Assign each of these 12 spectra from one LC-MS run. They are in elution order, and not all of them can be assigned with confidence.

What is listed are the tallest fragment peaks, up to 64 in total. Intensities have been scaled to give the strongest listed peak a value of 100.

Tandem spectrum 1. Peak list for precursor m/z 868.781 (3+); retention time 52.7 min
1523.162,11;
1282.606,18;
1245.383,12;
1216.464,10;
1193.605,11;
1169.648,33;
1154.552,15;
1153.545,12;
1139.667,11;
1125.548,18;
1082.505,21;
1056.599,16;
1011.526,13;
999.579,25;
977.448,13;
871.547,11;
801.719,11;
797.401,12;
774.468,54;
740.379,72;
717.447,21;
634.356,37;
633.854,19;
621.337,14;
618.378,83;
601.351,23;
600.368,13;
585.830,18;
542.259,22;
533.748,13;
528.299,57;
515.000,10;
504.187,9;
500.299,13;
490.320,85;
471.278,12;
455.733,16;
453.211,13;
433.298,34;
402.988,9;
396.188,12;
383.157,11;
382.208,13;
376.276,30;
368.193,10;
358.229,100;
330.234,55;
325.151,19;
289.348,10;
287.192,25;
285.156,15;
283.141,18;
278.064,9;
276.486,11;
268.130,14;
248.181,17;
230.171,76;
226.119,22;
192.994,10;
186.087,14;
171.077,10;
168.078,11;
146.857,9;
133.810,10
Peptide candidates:
  (tmt)-GAP(ox)GPDGNNGAQGPP(ox)GPQGVQGGK(tmt): fair
Ions assigned: b2 = 358.229 | y3 = 490.320 | y4 = 618.378 | tag ion = 230.171 | b6 = 740.379 | b4 = 528.299 | a2 = 330.234 | y6 = 774.468 | y2 = 433.298 | y10 = 1169.648 | y1 = 376.276 | y8 = 999.579 | b1 = 287.192 | y4-17 = 601.351 | internal PQ = 226.119 | y5 = 717.447 | b10 = 1082.505 | internal GPP(ox)G = 325.151 | y11(2+) = 633.854 | internal QGP = 283.141 | a11 = 1125.548 | y9 = 1056.599 | b11 M+1 = 1154.552 | internal QGV = 285.156 | internal P(ox)GP = 268.130 | internal QG = 186.087 | y8(2+) = 500.299 | internal PQGV = 382.208 | y4-18 = 600.368 | internal P(ox)GPQG = 453.211 | b3 = 471.278 | internal QGPP(ox) = 396.188 | b7 = 797.401 | b11 = 1153.545 | internal P(ox)GPD = 383.157 | internal P(ox)G = 171.077

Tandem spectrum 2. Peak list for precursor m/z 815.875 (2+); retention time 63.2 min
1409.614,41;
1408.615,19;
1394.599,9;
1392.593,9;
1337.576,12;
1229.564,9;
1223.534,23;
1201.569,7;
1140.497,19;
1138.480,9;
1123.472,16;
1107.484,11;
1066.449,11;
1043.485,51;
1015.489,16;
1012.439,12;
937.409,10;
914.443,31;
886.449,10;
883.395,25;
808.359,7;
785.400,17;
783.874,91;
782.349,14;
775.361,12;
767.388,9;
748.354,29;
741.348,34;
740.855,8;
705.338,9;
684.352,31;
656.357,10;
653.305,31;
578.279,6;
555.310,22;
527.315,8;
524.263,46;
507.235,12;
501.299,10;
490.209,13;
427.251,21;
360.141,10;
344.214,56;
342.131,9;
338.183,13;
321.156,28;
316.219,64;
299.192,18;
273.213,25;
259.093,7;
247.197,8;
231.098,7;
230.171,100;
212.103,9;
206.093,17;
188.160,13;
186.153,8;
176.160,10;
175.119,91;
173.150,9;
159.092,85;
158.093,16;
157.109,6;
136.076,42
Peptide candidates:
  (tmt)-NM(ox)QETEEWYR: firm
Ions assigned: tag ion = 230.171 | prec-64(2+) = 783.874 | y1 = 175.119 | imm W = 159.092 | a1 = 316.219 | b1 = 344.214 | b7-64 = 1043.485 | y3 = 524.263 | imm Y = 136.076 | b4-64 = 684.352 | b6-64 = 914.443 | y4 = 653.305 | b4 = 748.354 | y2-17 = 321.156 | y6 = 883.395 | y9-64 = 1223.534 | b3-64 = 555.310 | b2-64 = 427.251 | y8 = 1140.497 | b5-64 = 785.400 | y1-17 = 158.093 | y8-17 = 1123.472 | y5 = 782.349 | y2 = 338.183 | y3-17 = 507.235 | y7 = 1012.439 | b7 = 1107.484 | internal ETE = 360.141 | internal ETE-18 = 342.131 | b8-64 = 1229.564 | internal ET = 231.098 | internal EE = 259.093 | y1-18 = 157.109

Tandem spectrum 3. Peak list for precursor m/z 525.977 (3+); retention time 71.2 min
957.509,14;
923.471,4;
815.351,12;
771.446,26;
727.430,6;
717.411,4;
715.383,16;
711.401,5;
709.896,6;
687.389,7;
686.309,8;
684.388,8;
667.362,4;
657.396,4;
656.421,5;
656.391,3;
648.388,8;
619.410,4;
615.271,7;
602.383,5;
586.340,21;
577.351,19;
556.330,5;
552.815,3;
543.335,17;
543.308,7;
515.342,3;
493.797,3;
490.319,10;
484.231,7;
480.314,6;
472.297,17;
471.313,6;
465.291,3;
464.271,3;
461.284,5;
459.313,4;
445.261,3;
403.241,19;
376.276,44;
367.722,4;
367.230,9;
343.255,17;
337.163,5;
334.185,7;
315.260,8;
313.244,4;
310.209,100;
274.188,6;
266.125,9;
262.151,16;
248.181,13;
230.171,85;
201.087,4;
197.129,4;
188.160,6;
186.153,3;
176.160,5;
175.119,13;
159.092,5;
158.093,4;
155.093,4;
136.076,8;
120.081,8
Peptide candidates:
  (tmt)-LEALDAN(deam)SRK(tmt): firm
Ions assigned: y3(2+) = 310.209 | tag ion = 230.171 | y1 = 376.276 | b5 = 771.446 | y5(2+) = 403.241 | b2 = 472.297 | b1 = 343.255 | b3 = 543.335 | b7 = 957.509 | a1 = 315.260 | y3-17 = 602.383 | b4 = 656.421 | internal EA = 201.087 | y4-17 = 717.411 | y3 = 619.410 | y4(2+) = 367.722 | a3 = 515.342 | y8(2+) = 552.815

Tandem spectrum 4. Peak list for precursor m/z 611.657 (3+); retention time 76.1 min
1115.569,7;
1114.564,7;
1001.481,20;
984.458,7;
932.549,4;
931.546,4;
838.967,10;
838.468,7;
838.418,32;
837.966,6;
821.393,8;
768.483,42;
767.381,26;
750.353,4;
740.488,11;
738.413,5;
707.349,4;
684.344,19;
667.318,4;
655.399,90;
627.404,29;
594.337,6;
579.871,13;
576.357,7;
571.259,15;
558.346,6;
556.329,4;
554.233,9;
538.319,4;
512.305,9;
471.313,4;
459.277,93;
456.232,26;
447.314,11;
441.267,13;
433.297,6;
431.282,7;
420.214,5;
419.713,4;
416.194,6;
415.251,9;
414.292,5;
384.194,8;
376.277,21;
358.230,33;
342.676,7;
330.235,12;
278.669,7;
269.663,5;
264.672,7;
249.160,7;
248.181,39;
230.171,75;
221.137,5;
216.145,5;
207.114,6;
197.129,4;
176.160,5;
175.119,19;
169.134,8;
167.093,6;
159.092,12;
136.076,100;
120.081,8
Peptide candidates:
  (tmt)-QTPVLYAM(ox)LDH(cam)SR: fair
Ions assigned: imm Y = 136.076 | b2 = 459.277 | b4 = 655.399 | tag ion = 230.171 | b5 = 768.483 | b1 = 358.230 | y7-64 = 838.418 | a4 = 627.404 | y3 = 456.232 | y6-64 = 767.381 | y8-64 = 1001.481 | y5 = 684.344 | y1 = 175.119 | y4 = 571.259 | b2-18 = 441.267 | a1 = 330.235 | a5 = 740.488 | y4-17 = 554.233 | internal PV-28 = 169.134 | y6-64(2+) = 384.194 | a2 = 431.282 | y9-64 M+1 = 1115.569 | y5(2+) = 342.676 | y9-64 = 1114.564 | y6(2+) = 416.194 | y5-17 = 667.318 | internal PV = 197.129 | b3 = 556.329 | b6 M+1 = 932.549 | b3-18 = 538.319 | b6 = 931.546

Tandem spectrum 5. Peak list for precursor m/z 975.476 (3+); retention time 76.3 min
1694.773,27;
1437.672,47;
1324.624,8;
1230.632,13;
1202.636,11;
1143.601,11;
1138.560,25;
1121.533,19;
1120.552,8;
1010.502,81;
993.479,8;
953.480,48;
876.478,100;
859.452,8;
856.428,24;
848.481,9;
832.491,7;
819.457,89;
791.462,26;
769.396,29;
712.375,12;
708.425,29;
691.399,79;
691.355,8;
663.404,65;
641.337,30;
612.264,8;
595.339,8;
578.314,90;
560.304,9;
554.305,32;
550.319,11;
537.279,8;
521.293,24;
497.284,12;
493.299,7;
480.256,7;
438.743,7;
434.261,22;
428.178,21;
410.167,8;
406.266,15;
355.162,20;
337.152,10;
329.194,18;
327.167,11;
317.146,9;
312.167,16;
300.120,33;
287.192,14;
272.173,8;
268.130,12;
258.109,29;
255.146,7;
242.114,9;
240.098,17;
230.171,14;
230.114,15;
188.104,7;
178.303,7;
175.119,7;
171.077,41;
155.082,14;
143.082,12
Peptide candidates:
  (tmt)-GFSGLQGPP(ox)GSP(ox)GSP(ox)GEQGPSGASGPAGPR: fair
Ions assigned: b7 = 876.478 | b4 = 578.314 | b6 = 819.457 | y12 = 1010.502 | b5 = 691.399 | a5 = 663.404 | y11 = 953.480 | y16 = 1437.672 | internal P(ox)G = 171.077 | internal P(ox)GE = 300.120 | y6 = 554.305 | y7 = 641.337 | internal EQ = 258.109 | y9 = 769.396 | y19 = 1694.773 | a6 = 791.462 | y13 = 1138.560 | y10 = 856.428 | b3 = 521.293 | b2 = 434.261 | internal P(ox)GEQ = 428.178 | internal PP(ox)GS = 355.162 | y13-17 = 1121.533 | y3 = 329.194 | internal EQ-18 = 240.098 | y3-17 = 312.167 | a2 = 406.266 | internal EQ-28 = 230.114 | b1 = 287.192 | tag ion = 230.171 | internal GP = 155.082 | b11 = 1230.632 | y5 = 497.284 | y8 = 712.375 | internal GPP(ox) = 268.130 | internal P(ox)G-28 = 143.082 | a4 = 550.319 | a11 = 1202.636 | b10 = 1143.601 | b4-18 = 560.304 | a7 = 848.481 | internal GPS = 242.114 | y6-17 = 537.279 | b7-17 = 859.452 | y2 = 272.173 | y13-18 = 1120.552 | y12-17 = 993.479 | y15 = 1324.624 | a3 = 493.299 | y2-17 = 255.146 | y1 = 175.119 | y5-17 = 480.256

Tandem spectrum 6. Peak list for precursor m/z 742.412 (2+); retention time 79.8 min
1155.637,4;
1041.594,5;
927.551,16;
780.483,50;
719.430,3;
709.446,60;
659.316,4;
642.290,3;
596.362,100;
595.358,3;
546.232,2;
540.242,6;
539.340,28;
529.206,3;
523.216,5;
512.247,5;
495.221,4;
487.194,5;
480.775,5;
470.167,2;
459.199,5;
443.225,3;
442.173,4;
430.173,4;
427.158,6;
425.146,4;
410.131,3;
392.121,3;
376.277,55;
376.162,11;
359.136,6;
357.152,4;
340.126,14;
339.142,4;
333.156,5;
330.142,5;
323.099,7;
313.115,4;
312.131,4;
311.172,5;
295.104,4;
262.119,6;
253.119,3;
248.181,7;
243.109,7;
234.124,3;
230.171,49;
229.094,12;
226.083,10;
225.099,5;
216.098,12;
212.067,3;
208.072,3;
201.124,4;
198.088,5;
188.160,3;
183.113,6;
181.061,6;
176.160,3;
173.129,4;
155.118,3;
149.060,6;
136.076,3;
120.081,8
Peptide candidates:
  LSQNNFALGYK(tmt): firm
Ions assigned: y3 = 596.362 | y4 = 709.446 | y1 = 376.277 | y5 = 780.483 | tag ion = 230.171 | y2 = 539.340 | y6 = 927.551 | internal SQ = 216.098 | internal NN = 229.094 | internal NNF = 376.162 | imm F = 120.081 | internal QN = 243.109 | b5-17 = 540.242 | b2-18 = 183.113 | internal NF = 262.119 | b3-18 = 311.172 | y7 = 1041.594 | internal SQN = 330.142 | internal SQ-18 = 198.088 | internal NFA = 333.156 | b2 = 201.124 | a2 = 173.129 | internal QNN = 357.152 | internal SQN-18 = 312.131 | y8 = 1155.637 | internal NF-28 = 234.124 | imm Y = 136.076 | b4 = 443.225

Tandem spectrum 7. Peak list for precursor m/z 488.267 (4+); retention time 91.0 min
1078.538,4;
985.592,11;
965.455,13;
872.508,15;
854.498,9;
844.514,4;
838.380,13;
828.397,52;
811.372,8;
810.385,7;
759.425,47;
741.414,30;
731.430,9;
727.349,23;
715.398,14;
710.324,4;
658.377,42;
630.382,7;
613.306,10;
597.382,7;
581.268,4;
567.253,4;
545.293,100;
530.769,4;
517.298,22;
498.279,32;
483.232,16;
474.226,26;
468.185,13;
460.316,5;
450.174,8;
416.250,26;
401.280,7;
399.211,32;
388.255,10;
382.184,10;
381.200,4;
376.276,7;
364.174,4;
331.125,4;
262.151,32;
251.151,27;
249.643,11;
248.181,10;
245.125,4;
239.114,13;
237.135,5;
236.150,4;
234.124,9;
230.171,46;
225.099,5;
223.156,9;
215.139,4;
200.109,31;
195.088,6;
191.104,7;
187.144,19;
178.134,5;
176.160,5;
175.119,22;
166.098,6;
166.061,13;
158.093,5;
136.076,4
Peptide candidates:
  (tmt)-WELTILHTNDVHSR: firm
Ions assigned: b2 = 545.293 | y7 = 828.397 | b4 = 759.425 | tag ion = 230.171 | b3 = 658.377 | y3 = 399.211 | y2 = 262.151 | y4 = 498.279 | y3(2+) = 200.109 | b4-18 = 741.414 | internal LH = 251.151 | b1 = 416.250 | y8-18(2+) = 474.226 | y6 = 727.349 | a2 = 517.298 | y1 = 175.119 | internal LT-28 = 187.144 | y8(2+) = 483.232 | b5 = 872.508 | internal HTND = 468.185 | internal HT = 239.114 | y8 = 965.455 | y4(2+) = 249.643 | b6 = 985.592 | a1 = 388.255 | y3-17 = 382.184 | y5 = 613.306 | b5-18 = 854.498 | internal LH-28 = 223.156 | a4 = 731.430 | y7-17 = 811.372 | y7-18 = 810.385 | y3-18(2+) = 191.104 | a3 = 630.382 | y1-17 = 158.093 | internal VH = 237.135 | internal HS = 225.099 | internal LT = 215.139 | y9-18(2+) = 530.769 | a5 = 844.514 | internal TND = 331.125 | y6-17 = 710.324 | y9 = 1078.538 | y6(2+) = 364.174 | y3-18 = 381.200 | y2-17 = 245.125

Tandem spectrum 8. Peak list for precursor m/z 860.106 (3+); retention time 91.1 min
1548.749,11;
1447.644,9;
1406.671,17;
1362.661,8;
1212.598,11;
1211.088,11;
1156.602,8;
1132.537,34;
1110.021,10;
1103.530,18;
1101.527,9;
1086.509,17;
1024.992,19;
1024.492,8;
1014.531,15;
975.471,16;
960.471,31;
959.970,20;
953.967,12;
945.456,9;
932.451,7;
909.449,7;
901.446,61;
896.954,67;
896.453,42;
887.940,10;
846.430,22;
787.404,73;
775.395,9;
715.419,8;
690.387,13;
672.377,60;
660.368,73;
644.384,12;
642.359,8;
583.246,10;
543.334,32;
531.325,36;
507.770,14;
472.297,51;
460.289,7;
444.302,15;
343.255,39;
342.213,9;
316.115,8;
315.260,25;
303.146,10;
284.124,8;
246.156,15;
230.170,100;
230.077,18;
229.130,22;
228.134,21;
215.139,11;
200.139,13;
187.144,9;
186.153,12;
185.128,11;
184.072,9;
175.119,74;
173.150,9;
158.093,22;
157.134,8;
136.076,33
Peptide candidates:
  (tmt)-LEAEN(deam)NLAAYRQEADEATLAR: firm
Ions assigned: tag ion = 230.170 | y1 = 175.119 | y6 = 660.368 | b5 = 787.404 | y16(2+) M+1 = 896.954 | b6 = 901.446 | b4 = 672.377 | b2 = 472.297 | y16(2+) = 896.453 | b1 = 343.255 | y5 = 531.325 | imm Y = 136.076 | b3 = 543.334 | b15(2+) M+1 = 960.471 | a1 = 315.260 | y1-17 = 158.093 | y2-17 = 229.130 | y8 = 846.430 | internal NL = 228.134 | b15(2+) = 959.970 | b16(2+) M+1 = 1024.992 | internal N(deam)N = 230.077 | y10 = 1103.530 | y10-17 = 1086.509 | y9 = 975.471 | b7 = 1014.531 | a2 = 444.302 | y2 = 246.156 | internal NL-28 = 200.139 | a4 = 644.384 | y17(2+) = 953.967 | internal LA = 185.128 | internal TL = 215.139 | y16-17(2+) = 887.940 | y20-17(2+) = 1110.021 | internal TL-28 = 187.144 | b18-18(2+) = 1101.527 | y7 = 775.395 | y17-17(2+) = 945.456 | y3-17 = 342.213 | y6-18 = 642.359 | internal AEN(deam) = 316.115 | internal LA-28 = 157.134 | b16(2+) = 1024.492 | b9 = 1156.602 | y4 = 460.289

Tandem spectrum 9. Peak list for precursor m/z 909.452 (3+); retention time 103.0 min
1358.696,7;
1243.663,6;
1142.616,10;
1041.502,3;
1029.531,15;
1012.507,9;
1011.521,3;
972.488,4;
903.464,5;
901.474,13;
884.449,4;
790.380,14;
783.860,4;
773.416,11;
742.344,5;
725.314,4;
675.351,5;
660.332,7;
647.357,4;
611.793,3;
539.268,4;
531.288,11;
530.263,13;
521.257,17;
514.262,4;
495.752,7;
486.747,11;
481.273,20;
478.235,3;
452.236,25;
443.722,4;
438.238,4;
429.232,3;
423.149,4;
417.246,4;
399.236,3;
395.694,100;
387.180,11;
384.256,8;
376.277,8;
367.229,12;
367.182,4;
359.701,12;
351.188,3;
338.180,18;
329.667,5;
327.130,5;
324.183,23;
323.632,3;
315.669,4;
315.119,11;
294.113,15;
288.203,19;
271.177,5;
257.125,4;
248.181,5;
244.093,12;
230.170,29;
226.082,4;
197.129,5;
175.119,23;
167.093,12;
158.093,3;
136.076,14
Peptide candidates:
  (tmt)-HNH(cam)DLSSYQDTIQQLENELR: good
Ions assigned: b4(2+) = 395.694 | tag ion = 230.170 | b5(2+) = 452.236 | y1 = 175.119 | b2 = 481.273 | y2 = 288.203 | b3(2+) = 338.180 | y8 = 1029.531 | imm Y = 136.076 | b4 = 790.380 | b7-18(2+) = 530.263 | y7 = 901.474 | internal QD = 244.093 | b1 = 367.229 | b4-17(2+) = 387.180 | b6-18(2+) = 486.747 | y6 = 773.416 | y4 = 531.288 | y9 = 1142.616 | y8-17 = 1012.507 | y11 = 1358.696 | y5 = 660.332 | b6(2+) = 495.752 | y10 = 1243.663 | b10(2+) = 742.344 | b5 = 903.464 | y2-17 = 271.177 | b3 = 675.351 | b3-17(2+) = 329.667 | b7(2+) = 539.268 | b6-18 = 972.488 | internal QQ = 257.125 | y7-17 = 884.449 | y3 = 417.246 | b11-18(2+) = 783.860 | b5-17(2+) = 443.722 | y4-17 = 514.262 | a3 = 647.357 | y8-18 = 1011.521 | y3-18 = 399.236 | y1-17 = 158.093 | b8-18(2+) = 611.793

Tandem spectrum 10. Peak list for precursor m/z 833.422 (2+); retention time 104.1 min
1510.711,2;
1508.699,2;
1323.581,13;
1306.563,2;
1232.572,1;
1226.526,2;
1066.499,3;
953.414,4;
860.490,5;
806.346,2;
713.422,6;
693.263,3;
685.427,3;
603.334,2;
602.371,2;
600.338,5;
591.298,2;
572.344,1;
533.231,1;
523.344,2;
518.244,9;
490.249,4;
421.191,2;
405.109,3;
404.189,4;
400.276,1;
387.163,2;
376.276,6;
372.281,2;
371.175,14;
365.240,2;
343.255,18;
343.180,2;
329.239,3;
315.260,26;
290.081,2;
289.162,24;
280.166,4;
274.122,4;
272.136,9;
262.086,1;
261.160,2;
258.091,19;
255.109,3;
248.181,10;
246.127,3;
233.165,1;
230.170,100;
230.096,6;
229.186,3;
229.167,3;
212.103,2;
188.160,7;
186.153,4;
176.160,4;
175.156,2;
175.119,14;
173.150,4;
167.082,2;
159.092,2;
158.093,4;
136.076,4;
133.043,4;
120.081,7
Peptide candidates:
  (tmt)-LPC(cam)IFIC(cam)EN(deam)NR: firm
Ions assigned: tag ion = 230.170 | a1 = 315.260 | y2 = 289.162 | b1 = 343.255 | y1 = 175.119 | internal PC(cam)I = 371.175 | y10 = 1323.581 | internal PC(cam)IF = 518.244 | y2-17 = 272.136 | imm F = 120.081 | b4 = 713.422 | b3 = 600.338 | b5 = 860.490 | y1-17 = 158.093 | imm C(cam) = 133.043 | y7 = 953.414 | y3 = 404.189 | a4 = 685.427 | y8 = 1066.499 | y5 = 693.263 | internal C(cam)EN(deam) = 405.109 | y6 = 806.346 | y9 = 1226.526 | internal C(cam)IF = 421.191 | y3-17 = 387.163 | y10-17 = 1306.563 | a3 = 572.344 | y4 = 533.231

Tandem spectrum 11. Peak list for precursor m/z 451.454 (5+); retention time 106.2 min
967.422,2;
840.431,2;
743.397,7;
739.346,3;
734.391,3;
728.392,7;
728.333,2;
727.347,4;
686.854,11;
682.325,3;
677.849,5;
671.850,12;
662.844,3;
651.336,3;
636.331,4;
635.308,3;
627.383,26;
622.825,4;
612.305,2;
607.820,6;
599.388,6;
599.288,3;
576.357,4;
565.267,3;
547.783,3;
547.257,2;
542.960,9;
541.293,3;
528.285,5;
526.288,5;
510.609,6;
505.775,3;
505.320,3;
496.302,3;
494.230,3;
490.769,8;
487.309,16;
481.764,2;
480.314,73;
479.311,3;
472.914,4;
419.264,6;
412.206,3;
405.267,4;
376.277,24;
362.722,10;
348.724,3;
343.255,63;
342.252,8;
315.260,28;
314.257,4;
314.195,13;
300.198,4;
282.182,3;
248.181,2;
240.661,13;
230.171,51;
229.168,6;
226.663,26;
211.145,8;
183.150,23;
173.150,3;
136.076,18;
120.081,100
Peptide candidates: none found

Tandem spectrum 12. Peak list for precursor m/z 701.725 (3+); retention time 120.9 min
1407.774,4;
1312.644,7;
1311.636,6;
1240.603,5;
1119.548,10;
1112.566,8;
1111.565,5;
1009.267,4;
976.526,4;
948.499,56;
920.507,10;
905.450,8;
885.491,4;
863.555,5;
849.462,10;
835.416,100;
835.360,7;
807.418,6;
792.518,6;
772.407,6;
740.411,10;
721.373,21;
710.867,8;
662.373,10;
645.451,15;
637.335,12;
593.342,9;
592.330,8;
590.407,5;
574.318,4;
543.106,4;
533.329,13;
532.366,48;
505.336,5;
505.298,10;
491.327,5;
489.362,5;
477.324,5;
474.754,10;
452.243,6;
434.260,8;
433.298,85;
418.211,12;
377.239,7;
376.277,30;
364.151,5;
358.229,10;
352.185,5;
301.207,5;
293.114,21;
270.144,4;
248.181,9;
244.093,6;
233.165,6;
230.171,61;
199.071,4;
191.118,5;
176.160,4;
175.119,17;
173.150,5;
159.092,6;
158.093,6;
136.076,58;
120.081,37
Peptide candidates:
  (tmt)-QFSENIYEAFLVGK(tmt): firm
Ions assigned: b5 = 835.416 | y2 = 433.298 | tag ion = 230.171 | imm Y = 136.076 | b6 = 948.499 | y3 = 532.366 | imm F = 120.081 | y1 = 376.277 | internal YE = 293.114 | b4 = 721.373 | y4 = 645.451 | b1 = 358.229 | a6 = 920.507 | b2 = 505.298 | b3 = 592.330 | b7 M+1 = 1112.566 | b9 M+1 = 1312.644 | internal EN = 244.093 | a5 = 807.418 | y5 = 792.518 | b9 = 1311.636 | b7 = 1111.565 | y6 = 863.555 | internal FSE = 364.151 | b8 = 1240.603 | b3-18 = 574.318

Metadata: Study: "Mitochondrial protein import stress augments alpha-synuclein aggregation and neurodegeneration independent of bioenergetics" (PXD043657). The sample derives from Mus musculus. The proteins had been digested by trypsin. MS used: Orbitrap Fusion Lumos.